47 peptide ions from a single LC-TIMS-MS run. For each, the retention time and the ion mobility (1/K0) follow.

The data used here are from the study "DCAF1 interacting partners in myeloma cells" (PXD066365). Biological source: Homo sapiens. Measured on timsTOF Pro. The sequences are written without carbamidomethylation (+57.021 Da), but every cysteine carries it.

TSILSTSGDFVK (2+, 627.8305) RT 70.8 min; 1/K0 = 0.924
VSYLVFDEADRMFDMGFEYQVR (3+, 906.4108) RT 110.3 min; 1/K0 = 0.982
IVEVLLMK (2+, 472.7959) RT 77.2 min; 1/K0 = 0.807
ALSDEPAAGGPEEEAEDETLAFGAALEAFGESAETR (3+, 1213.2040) RT 115.8 min; 1/K0 = 1.304
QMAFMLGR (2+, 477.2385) RT 69.2 min; 1/K0 = 0.809
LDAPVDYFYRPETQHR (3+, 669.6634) RT 71.7 min; 1/K0 = 0.876
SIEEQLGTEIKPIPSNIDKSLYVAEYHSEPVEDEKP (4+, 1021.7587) RT 93.6 min; 1/K0 = 1.078
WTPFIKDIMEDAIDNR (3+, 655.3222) RT 103.1 min; 1/K0 = 0.881
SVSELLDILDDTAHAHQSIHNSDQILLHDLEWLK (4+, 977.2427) RT 110.5 min; 1/K0 = 1.134
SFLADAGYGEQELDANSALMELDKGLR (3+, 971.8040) RT 104.7 min; 1/K0 = 1.013
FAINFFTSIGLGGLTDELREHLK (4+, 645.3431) RT 112.1 min; 1/K0 = 0.892
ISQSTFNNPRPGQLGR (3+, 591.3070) RT 49.6 min; 1/K0 = 0.829
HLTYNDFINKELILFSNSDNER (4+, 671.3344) RT 99.7 min; 1/K0 = 0.928
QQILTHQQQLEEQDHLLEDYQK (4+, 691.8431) RT 68.3 min; 1/K0 = 0.944
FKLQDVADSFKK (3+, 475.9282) RT 68.9 min; 1/K0 = 0.774
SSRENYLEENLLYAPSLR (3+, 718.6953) RT 89.1 min; 1/K0 = 0.883
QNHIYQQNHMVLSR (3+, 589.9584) RT 40.1 min; 1/K0 = 0.856
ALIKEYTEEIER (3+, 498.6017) RT 62.2 min; 1/K0 = 0.764
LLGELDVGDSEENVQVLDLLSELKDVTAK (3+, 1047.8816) RT 113.9 min; 1/K0 = 1.081
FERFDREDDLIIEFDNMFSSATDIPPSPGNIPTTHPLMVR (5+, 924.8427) RT 110.9 min; 1/K0 = 1.016
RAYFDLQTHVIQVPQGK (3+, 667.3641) RT 73.4 min; 1/K0 = 0.858
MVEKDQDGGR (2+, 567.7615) RT 10.9 min; 1/K0 = 0.849
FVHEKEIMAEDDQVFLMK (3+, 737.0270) RT 80.8 min; 1/K0 = 0.884
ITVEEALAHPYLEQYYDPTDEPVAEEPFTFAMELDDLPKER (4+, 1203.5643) RT 112.4 min; 1/K0 = 1.027
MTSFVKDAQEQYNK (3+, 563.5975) RT 51.3 min; 1/K0 = 0.779
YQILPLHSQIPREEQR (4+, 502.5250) RT 62.7 min; 1/K0 = 0.844
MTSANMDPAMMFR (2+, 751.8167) RT 85.0 min; 1/K0 = 0.980
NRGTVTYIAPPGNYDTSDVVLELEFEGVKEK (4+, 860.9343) RT 97.7 min; 1/K0 = 1.007
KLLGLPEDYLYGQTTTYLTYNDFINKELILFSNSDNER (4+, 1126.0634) RT 113.5 min; 1/K0 = 1.246
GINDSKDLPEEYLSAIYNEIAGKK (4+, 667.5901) RT 108.8 min; 1/K0 = 0.898
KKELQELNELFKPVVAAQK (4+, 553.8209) RT 77.0 min; 1/K0 = 0.905
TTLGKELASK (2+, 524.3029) RT 32.6 min; 1/K0 = 0.846
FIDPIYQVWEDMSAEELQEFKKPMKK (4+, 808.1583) RT 109.7 min; 1/K0 = 0.939
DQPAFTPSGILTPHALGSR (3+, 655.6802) RT 86.8 min; 1/K0 = 0.936
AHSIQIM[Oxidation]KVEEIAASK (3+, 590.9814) RT 54.4 min; 1/K0 = 0.799
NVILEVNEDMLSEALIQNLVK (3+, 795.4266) RT 114.6 min; 1/K0 = 1.036
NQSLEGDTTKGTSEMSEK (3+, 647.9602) RT 39.2 min; 1/K0 = 0.829
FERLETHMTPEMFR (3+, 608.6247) RT 69.0 min; 1/K0 = 0.890
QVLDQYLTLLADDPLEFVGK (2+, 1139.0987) RT 116.4 min; 1/K0 = 1.251
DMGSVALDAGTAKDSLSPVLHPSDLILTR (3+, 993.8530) RT 98.2 min; 1/K0 = 1.109
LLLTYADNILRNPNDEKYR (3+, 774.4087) RT 85.7 min; 1/K0 = 1.008
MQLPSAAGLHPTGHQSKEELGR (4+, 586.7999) RT 53.7 min; 1/K0 = 0.874
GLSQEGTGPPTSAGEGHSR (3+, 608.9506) RT 34.8 min; 1/K0 = 0.799
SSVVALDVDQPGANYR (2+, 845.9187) RT 70.1 min; 1/K0 = 1.042
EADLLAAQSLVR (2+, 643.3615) RT 80.7 min; 1/K0 = 0.918
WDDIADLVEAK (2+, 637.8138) RT 91.5 min; 1/K0 = 0.924
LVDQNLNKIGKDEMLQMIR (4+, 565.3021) RT 84.2 min; 1/K0 = 0.849